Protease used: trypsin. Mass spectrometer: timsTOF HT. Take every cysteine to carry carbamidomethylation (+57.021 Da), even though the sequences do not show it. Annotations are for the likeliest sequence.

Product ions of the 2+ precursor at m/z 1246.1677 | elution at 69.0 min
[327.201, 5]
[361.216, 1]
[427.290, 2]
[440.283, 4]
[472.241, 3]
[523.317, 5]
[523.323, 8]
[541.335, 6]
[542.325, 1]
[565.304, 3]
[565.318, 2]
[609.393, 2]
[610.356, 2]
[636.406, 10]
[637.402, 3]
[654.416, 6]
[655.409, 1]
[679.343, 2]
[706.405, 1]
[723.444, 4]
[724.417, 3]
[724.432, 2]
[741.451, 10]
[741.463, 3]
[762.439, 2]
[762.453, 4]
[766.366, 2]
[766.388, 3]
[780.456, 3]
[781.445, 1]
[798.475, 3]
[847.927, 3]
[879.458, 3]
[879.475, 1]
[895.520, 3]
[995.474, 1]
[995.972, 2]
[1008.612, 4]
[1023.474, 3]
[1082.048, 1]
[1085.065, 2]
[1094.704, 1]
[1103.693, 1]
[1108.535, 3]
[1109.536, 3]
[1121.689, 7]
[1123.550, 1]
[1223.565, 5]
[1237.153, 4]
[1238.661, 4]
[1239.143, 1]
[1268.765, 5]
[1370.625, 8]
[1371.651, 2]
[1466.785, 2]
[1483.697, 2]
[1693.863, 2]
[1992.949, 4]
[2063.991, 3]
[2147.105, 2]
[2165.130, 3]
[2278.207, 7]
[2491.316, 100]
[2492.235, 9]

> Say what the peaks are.
361.216: y3; 565.304: y5; 679.343: y6; 766.388: y7; 879.475: y8; 1108.535: y11; 1223.565: y12; 1370.625: y13; 1483.697: y14; 1693.863: y16; 2165.130: y21; 2278.207: y22; 327.201: b3; 440.283: b4; 541.335: b5; 654.416: b6; 741.451: b7; 798.475: b8; 895.520: b9; 1008.612: b10; 1121.689: b11; 1268.765: b12; 2147.105: y21-18; 523.323: b5-18; 636.406: b6-18; 637.402: b6-17; 723.444: b7-18; 724.417: b7-17; 780.456: b8-18; 781.445: b8-17; 1103.693: b11-18; 1237.153: p-18^2; 2491.316: p; 427.290: VLLT internal; 1109.536: y11 13C

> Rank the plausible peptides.
NVLLTLSGPLLFN[Deamidated]GGDLSNGFSVR
Confidence: 85%
Close rivals: anything else (15%)